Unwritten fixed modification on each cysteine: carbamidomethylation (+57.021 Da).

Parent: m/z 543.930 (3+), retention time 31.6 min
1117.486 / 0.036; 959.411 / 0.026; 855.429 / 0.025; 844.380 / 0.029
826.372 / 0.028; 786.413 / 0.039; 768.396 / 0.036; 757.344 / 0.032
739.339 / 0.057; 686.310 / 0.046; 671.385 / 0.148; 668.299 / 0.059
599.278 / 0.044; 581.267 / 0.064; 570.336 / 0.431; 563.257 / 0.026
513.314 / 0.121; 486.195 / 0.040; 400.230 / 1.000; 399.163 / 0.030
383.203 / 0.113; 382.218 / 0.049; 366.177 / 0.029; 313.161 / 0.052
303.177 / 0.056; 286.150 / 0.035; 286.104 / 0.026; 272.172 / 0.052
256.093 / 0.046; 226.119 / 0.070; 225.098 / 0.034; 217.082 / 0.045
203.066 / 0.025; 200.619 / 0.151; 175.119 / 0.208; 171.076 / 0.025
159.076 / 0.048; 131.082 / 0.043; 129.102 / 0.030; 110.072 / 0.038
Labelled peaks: imm. H at 110.072, int. SA-CO at 131.082, int. SA at 159.076, y1 at 175.119, y3 2+ at 200.619, int. SD at 203.066, int. DT at 217.082, int. SH at 225.098, int. PQ at 226.119, y2-NH3 at 286.150, y2 at 303.177, y3-H2O at 382.218, y3-NH3 at 383.203, b4 at 399.163, y3 at 400.230, b5 at 486.195, y4 at 513.314, y5 at 570.336, b6-H2O at 581.267, b6 at 599.278, b7-H2O at 668.299, y6 at 671.385, b7 at 686.310, b8-H2O at 739.339, b8 at 757.344, y7-H2O at 768.396, y7 at 786.413, b9-H2O at 826.372, b9 at 844.380, y8-H2O at 855.429, b10 at 959.411, b12 at 1117.486
Proposed peptide: SSSHSLSASDTGLPQR
Conf.: confident, 99%
Close rivals: n/a
Mods: none
Molecular formula: C65H108N22O27
Calculated mass: 1628.7754 Da
Share of listed intensity explained: 92%
Backbone bonds with an ion: 12 of 15
Taxon: Homo sapiens
Residues the ladder does not order: S1-H4

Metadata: The material is from Homo sapiens. Frag. method: HCD.